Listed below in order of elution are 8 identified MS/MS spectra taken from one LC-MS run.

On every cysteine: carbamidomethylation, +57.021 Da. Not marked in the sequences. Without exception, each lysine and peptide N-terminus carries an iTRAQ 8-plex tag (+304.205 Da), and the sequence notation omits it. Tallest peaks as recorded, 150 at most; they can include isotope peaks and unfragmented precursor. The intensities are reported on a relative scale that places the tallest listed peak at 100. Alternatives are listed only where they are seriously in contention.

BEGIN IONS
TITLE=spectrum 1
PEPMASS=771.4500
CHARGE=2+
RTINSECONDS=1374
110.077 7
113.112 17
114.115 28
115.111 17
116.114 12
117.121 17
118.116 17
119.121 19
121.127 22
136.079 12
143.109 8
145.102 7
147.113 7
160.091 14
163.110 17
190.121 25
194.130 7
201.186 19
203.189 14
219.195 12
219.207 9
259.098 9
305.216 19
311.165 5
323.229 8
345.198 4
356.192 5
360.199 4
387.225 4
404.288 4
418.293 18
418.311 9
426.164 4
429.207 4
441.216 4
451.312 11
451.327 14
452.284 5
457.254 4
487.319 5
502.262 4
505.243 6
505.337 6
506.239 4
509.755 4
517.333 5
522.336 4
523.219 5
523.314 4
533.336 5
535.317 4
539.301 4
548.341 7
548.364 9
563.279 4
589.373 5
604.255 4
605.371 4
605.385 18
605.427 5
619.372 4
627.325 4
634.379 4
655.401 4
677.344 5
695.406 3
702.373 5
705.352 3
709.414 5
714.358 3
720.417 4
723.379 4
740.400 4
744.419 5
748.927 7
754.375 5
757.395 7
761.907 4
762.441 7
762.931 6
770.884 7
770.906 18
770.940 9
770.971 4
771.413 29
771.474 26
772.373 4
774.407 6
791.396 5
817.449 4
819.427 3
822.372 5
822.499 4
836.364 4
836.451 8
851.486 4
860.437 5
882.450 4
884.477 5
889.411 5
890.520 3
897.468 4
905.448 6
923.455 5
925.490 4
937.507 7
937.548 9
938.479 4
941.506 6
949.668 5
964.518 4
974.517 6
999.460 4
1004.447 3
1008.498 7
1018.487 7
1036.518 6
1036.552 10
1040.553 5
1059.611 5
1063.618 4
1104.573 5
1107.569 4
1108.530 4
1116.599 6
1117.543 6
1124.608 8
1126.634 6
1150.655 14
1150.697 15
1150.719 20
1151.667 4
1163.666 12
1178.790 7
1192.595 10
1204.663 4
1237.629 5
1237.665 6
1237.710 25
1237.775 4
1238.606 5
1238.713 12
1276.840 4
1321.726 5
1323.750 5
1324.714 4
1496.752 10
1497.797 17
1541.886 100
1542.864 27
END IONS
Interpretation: LSFGLDGPK, probability 90%
Explained intensity: 19%
Bonds covered: 8 of 8
Ions assigned: 113.112 [reporter ion] | 114.115 [reporter ion] | 115.111 [reporter ion] | 116.114 [reporter ion] | 117.121 [reporter ion] | 118.116 [reporter ion] | 119.121 [reporter ion] | 418.293 [b1] | 451.312 [y1] | 487.319 [b2-H2O] | 505.337 [b2] | 548.364 [y2] | 605.385 [y3] | 634.379 [b3-H2O] | 709.414 [b4] | 720.417 [y4] | 762.441 [p-H2O++] | 762.931 [p-NH3++] | 822.499 [b5] | 890.520 [y6] | 937.548 [b6] | 1107.569 [y8-NH3] | 1124.608 [y8]

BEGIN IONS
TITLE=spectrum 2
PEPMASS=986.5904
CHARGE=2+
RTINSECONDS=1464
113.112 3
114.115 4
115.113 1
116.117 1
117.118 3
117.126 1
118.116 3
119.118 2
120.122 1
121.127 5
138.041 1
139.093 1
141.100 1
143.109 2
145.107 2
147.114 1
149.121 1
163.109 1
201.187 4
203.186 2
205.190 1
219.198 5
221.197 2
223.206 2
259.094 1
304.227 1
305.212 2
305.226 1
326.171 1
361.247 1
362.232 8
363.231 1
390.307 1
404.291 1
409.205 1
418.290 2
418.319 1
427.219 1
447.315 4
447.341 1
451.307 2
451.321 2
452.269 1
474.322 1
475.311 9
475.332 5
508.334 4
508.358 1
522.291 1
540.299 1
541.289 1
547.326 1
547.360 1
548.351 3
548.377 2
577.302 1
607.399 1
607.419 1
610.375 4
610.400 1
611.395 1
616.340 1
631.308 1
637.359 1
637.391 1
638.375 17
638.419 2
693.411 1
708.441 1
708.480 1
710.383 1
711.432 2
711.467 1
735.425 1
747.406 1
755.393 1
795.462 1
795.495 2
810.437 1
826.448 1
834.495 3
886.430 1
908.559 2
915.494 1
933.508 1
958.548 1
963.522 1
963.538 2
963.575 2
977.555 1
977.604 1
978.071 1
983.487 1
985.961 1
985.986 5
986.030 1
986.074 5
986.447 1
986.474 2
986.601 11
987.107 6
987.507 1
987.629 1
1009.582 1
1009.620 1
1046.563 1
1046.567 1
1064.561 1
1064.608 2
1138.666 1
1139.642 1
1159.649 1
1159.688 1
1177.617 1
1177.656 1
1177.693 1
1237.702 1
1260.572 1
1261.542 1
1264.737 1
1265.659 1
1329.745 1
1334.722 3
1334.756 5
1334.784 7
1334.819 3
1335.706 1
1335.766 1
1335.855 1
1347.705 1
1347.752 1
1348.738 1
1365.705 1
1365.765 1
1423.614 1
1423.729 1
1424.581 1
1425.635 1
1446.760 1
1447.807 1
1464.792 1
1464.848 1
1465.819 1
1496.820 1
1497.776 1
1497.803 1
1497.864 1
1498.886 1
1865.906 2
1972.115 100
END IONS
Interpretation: GLYPVETISTVGK, probability 99%
Explained intensity: 28%
Bonds covered: 12 of 12
Ions assigned: 113.112 [reporter ion] | 114.115 [reporter ion] | 115.113 [reporter ion] | 116.117 [reporter ion] | 117.118 [reporter ion] | 118.116 [reporter ion] | 119.118 [reporter ion] | 120.122 [reporter ion] | 305.212 [whole tag] | 326.171 [int. PVE] | 362.232 [b1] | 427.219 [int. PVET] | 447.315 [a2] | 451.321 [y1] | 475.311 [b2] | 508.334 [y2] | 540.299 [int. PVETI] | 607.399 [y3] | 610.375 [a3] | 638.375 [b3] | 708.441 [y4] | 735.425 [b4] | 795.495 [y5] | 834.495 [b5] | 908.559 [y6] | 963.538 [b6] | 977.555 [p-H2O++] | 978.071 [p-NH3++] | 1009.620 [y7] | 1046.567 [b7-H2O] | 1064.608 [b7] | 1138.666 [y8] | 1159.649 [b8-H2O] | 1177.693 [b8] | 1334.784 [y10] | 1347.752 [b10-H2O] | 1365.765 [b10] | 1464.848 [b11] | 1497.864 [y11]

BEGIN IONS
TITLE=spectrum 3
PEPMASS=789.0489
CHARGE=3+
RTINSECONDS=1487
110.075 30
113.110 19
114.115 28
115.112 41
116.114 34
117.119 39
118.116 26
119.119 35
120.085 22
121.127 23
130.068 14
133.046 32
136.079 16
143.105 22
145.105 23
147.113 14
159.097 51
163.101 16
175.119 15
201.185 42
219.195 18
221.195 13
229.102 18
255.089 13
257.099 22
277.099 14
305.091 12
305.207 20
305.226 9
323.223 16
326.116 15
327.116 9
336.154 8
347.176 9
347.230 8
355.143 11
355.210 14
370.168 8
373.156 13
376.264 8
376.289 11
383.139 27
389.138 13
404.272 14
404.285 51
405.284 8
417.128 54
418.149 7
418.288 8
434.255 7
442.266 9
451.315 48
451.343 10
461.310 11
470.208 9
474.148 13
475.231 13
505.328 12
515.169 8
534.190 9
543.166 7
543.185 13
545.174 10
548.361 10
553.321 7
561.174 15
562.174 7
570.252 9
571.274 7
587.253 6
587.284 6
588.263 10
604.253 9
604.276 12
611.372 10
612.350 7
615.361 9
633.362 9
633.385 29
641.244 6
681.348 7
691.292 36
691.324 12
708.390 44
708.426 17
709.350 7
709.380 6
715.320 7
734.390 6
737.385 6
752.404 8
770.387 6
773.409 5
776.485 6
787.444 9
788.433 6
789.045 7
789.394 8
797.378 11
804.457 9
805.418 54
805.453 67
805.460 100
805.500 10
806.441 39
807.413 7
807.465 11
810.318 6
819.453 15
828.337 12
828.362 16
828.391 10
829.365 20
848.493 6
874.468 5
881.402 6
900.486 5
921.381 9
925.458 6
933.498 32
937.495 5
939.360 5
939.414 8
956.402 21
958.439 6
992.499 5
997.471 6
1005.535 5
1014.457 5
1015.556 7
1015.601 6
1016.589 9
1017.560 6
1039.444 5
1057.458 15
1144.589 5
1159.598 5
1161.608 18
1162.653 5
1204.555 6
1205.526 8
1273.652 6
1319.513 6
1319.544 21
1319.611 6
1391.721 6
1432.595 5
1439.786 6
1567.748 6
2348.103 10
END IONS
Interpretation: VTQWNLDFTQHSEQGDR, probability 99%
Explained intensity: 26%
Bonds covered: 14 of 16
Ions assigned: 113.110 [reporter ion] | 114.115 [reporter ion] | 115.112 [reporter ion] | 116.114 [reporter ion] | 117.119 [reporter ion] | 118.116 [reporter ion] | 119.119 [reporter ion] | 175.119 [y1] | 376.289 [a1] | 404.285 [b1] | 470.208 [y8-NH3++] | 475.231 [y4] | 505.328 [b2] | 587.253 [y5-NH3] | 604.276 [y5] | 615.361 [b3-H2O] | 633.385 [b3] | 691.292 [y6] | 789.045 [p+++] | 819.453 [b4] | 828.362 [y7] | 933.498 [b5] | 956.402 [y8] | 1039.444 [y9-H2O] | 1057.458 [y9] | 1144.589 [b7-NH3] | 1161.608 [b7] | 1319.544 [y11] | 1391.721 [b9-H2O]

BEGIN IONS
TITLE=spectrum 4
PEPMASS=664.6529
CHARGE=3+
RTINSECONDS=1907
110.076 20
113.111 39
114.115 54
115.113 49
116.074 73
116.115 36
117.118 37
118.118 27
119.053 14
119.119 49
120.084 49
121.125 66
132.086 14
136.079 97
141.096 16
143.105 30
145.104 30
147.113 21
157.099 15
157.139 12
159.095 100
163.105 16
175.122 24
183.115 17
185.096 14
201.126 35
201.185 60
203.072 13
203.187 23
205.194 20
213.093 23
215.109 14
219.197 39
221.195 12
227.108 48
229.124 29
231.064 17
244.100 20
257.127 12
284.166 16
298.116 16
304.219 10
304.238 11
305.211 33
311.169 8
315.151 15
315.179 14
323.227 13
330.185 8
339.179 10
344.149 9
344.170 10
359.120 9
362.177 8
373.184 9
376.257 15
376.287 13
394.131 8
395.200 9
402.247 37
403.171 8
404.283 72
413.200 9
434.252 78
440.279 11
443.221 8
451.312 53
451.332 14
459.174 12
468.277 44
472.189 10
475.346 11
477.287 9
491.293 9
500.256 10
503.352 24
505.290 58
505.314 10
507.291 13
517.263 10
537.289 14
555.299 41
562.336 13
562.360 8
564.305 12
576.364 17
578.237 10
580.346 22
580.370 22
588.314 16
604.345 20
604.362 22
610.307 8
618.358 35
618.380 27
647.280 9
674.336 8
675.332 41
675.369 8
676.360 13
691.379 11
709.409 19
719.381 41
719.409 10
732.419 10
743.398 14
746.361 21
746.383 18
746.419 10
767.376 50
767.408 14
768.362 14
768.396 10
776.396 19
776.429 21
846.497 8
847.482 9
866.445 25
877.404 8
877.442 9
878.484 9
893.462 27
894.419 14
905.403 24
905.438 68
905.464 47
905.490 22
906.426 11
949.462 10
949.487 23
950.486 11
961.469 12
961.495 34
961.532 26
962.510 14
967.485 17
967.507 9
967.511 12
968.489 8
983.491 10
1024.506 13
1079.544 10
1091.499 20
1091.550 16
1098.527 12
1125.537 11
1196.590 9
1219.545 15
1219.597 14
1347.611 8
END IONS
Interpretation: EAVDGEWQQVTTVEP, probability 90%
Explained intensity: 19%
Bonds covered: 8 of 14
Ions assigned: 113.111 [reporter ion] | 114.115 [reporter ion] | 115.113 [reporter ion] | 116.115 [reporter ion] | 117.118 [reporter ion] | 118.118 [reporter ion] | 119.119 [reporter ion] | 305.211 [whole tag] | 434.252 [b1] | 505.290 [b2] | 576.364 [a3] | 604.362 [b3] | 719.381 [b4] | 776.396 [b5] | 905.464 [b6] | 1091.550 [b7] | 1219.597 [b8]

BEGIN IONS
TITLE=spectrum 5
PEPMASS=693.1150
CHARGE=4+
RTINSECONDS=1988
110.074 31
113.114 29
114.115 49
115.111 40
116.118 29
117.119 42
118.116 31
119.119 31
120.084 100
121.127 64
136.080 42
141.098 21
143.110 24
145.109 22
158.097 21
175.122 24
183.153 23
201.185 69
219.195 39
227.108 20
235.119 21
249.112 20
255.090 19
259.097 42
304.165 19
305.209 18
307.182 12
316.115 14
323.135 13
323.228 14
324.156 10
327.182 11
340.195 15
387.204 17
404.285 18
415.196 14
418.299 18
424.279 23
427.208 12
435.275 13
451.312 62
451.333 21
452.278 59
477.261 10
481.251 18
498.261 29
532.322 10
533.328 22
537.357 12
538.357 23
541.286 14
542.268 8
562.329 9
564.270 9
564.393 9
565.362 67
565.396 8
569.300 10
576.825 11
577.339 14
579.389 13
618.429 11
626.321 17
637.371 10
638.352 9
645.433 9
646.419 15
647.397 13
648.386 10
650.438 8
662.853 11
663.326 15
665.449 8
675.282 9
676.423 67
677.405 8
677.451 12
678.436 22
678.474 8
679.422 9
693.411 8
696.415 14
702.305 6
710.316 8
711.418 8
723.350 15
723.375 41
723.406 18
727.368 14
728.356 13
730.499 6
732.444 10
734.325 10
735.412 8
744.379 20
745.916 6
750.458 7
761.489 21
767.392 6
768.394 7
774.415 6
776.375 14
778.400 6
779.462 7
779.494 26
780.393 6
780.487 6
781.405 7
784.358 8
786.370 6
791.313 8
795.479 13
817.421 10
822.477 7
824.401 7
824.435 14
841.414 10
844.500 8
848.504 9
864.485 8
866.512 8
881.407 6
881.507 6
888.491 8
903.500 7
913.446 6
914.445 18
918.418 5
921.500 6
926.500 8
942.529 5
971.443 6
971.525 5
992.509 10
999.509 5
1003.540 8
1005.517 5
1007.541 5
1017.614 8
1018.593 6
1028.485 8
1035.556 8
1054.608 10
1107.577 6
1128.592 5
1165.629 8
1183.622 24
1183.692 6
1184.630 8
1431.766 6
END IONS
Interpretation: FLLTSTSEVYGDPLEHPQK, probability 99%
Explained intensity: 30%
Bonds covered: 13 of 18
Ions assigned: 113.114 [reporter ion] | 114.115 [reporter ion] | 115.111 [reporter ion] | 116.118 [reporter ion] | 117.119 [reporter ion] | 118.116 [reporter ion] | 119.119 [reporter ion] | 305.209 [whole tag] | 424.279 [a1] | 451.312 [y1] | 452.278 [b1] | 537.357 [a2] | 565.362 [b2] | 576.825 [y7++] | 650.438 [a3] | 662.853 [y9++] | 676.423 [y3] | 678.436 [b3] | 744.379 [y10++] | 761.489 [b4-H2O] | 779.494 [b4] | 848.504 [b5-H2O] | 866.512 [b5] | 942.529 [y5] | 1054.608 [b7] | 1165.629 [b8-H2O] | 1183.622 [b8] | 1184.630 [b8 13C]

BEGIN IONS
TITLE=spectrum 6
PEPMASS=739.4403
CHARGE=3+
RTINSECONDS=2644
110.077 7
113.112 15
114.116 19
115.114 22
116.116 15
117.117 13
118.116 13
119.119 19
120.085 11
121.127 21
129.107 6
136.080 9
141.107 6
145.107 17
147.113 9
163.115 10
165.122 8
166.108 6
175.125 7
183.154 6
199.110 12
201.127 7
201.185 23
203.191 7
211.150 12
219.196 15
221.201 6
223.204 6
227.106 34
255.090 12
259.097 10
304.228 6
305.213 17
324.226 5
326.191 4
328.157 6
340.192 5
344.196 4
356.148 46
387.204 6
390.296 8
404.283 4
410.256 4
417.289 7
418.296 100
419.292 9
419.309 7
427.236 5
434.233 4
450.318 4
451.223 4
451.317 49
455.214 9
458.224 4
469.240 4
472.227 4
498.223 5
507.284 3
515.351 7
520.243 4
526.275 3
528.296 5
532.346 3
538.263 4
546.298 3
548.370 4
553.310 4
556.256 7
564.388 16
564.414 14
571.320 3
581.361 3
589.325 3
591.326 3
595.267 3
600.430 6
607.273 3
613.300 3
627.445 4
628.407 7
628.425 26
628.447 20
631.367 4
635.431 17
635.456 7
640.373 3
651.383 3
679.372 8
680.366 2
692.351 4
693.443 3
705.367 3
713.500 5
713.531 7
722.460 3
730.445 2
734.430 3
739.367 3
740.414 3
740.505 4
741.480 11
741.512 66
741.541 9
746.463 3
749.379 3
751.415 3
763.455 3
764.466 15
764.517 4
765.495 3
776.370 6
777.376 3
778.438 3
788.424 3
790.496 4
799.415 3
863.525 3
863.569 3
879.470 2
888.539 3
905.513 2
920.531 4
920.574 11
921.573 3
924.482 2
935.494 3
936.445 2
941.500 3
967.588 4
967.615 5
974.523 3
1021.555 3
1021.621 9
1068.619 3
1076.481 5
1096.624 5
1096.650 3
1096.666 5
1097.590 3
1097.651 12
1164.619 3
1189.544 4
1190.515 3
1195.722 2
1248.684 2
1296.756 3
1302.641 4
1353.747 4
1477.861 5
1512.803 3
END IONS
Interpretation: LPLLPEEVTGVEALK, probability 99%
Explained intensity: 43%
Bonds covered: 12 of 14
Ions assigned: 113.112 [reporter ion] | 114.116 [reporter ion] | 115.114 [reporter ion] | 116.116 [reporter ion] | 117.117 [reporter ion] | 118.116 [reporter ion] | 119.119 [reporter ion] | 305.213 [whole tag] | 324.226 [int. PLL] | 356.148 [int. PEE] | 390.296 [a1] | 418.296 [b1] | 451.317 [y1] | 455.214 [int. PEEV] | 515.351 [b2] | 564.414 [y2] | 600.430 [a3] | 628.425 [b3] | 635.431 [y3] | 741.512 [b4] | 746.463 [y4-H2O] | 863.569 [y5] | 920.574 [y6] | 921.573 [y6 13C] | 967.615 [b6] | 1021.621 [y7] | 1096.666 [b7] | 1195.722 [b8] | 1296.756 [b9]

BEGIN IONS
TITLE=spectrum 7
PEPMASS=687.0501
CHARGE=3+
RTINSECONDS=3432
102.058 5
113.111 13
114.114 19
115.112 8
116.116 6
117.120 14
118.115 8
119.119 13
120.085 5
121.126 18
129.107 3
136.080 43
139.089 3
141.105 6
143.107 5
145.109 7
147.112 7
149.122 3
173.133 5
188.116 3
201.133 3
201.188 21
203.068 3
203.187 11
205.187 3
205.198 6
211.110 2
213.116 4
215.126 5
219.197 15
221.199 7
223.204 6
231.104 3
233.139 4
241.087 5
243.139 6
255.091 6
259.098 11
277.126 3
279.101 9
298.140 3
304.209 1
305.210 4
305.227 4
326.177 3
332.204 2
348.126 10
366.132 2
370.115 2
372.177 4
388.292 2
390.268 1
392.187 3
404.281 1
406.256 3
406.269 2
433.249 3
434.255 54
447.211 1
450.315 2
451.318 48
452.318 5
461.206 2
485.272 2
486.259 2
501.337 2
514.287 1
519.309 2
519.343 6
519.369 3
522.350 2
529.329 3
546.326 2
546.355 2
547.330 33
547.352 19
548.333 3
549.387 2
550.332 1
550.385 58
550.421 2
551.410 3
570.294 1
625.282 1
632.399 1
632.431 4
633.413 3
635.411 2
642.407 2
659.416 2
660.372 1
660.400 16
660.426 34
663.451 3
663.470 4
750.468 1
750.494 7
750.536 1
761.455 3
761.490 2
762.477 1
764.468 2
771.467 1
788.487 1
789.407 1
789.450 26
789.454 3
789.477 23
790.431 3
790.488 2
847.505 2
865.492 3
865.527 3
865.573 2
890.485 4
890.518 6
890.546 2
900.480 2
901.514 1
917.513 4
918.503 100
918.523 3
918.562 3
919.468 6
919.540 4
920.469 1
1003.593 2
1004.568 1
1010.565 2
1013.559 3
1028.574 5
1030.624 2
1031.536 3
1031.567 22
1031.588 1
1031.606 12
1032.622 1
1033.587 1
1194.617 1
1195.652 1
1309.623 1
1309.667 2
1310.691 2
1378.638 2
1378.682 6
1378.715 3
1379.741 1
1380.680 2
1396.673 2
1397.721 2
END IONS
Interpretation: ELLEEIYDSIVK, probability 99%
Explained intensity: 51%
Bonds covered: 11 of 11
Ions assigned: 113.111 [reporter ion] | 114.114 [reporter ion] | 115.112 [reporter ion] | 116.116 [reporter ion] | 117.120 [reporter ion] | 118.115 [reporter ion] | 119.119 [reporter ion] | 305.210 [whole tag] | 366.132 [int. YDS] | 372.177 [int. LEE] | 406.256 [a1] | 434.255 [b1] | 451.318 [y1] | 452.318 [y1 13C] | 519.343 [a2] | 529.329 [b2-H2O] | 547.330 [b2] | 548.333 [b2 13C] | 550.385 [y2] | 632.431 [a3] | 642.407 [b3-H2O] | 660.426 [b3] | 663.470 [y3] | 750.494 [y4] | 771.467 [b4-H2O] | 789.477 [b4] | 847.505 [y5-H2O] | 865.527 [y5] | 900.480 [b5-H2O] | 918.503 [b5] | 1003.593 [a6] | 1010.565 [y6-H2O] | 1013.559 [b6-H2O] | 1028.574 [y6] | 1031.606 [b6] | 1309.667 [b8] | 1378.715 [b9-H2O]

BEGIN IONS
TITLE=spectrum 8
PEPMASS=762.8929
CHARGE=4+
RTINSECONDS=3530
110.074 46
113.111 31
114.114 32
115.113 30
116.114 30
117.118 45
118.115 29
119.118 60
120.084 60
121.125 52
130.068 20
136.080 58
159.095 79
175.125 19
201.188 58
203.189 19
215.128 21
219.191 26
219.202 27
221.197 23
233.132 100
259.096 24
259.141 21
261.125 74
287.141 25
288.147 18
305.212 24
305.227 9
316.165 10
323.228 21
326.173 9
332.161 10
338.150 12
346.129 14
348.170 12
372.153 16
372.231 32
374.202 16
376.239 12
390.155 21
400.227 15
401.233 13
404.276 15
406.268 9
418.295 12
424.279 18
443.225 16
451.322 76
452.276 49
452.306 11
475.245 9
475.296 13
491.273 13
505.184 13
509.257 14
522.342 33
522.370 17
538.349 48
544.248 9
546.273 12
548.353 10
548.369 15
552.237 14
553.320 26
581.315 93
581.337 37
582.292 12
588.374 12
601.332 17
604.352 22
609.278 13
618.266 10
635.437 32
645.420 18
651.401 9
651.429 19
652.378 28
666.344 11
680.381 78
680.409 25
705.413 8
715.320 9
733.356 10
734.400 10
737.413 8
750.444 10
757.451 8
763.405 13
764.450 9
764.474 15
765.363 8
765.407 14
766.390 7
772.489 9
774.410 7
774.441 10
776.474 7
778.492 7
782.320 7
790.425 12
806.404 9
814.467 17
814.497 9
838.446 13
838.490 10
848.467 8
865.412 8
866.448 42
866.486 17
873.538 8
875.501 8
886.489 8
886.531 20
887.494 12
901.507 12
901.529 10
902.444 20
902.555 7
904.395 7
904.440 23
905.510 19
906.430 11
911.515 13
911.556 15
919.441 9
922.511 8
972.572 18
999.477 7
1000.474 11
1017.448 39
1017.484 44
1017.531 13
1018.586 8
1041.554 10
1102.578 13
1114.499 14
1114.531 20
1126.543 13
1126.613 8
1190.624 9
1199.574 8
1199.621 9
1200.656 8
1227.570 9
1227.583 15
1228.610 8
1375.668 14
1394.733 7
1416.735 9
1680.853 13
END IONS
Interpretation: FEVWPYLETYTEDVAHELAK, probability 99%
Explained intensity: 27%
Bonds covered: 12 of 19
Ions assigned: 113.111 [reporter ion] | 114.114 [reporter ion] | 115.113 [reporter ion] | 116.114 [reporter ion] | 117.118 [reporter ion] | 118.115 [reporter ion] | 119.118 [reporter ion] | 305.212 [whole tag] | 374.202 [int. PYL] | 424.279 [a1] | 451.322 [y1] | 452.276 [b1] | 522.342 [y2] | 553.320 [a2] | 581.315 [b2] | 635.437 [y3] | 680.381 [b3] | 790.425 [y11++] | 848.467 [b4-H2O] | 866.448 [y19+++] | 866.486 [b4] | 901.529 [y5] | 972.572 [y6] | 1416.735 [y10] | 1680.853 [y12]

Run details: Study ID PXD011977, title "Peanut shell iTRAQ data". Derived from Arachis hypogaea. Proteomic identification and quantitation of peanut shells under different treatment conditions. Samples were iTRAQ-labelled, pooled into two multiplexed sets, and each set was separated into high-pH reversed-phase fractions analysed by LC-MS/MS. Sample details: run type: fraction series; material: shell; extract: high-pH reversed-phase peptide fraction; itraq channels: mixed treatment conditions. The enzyme used for digestion was trypsin. Acquired on TripleTOF 5600.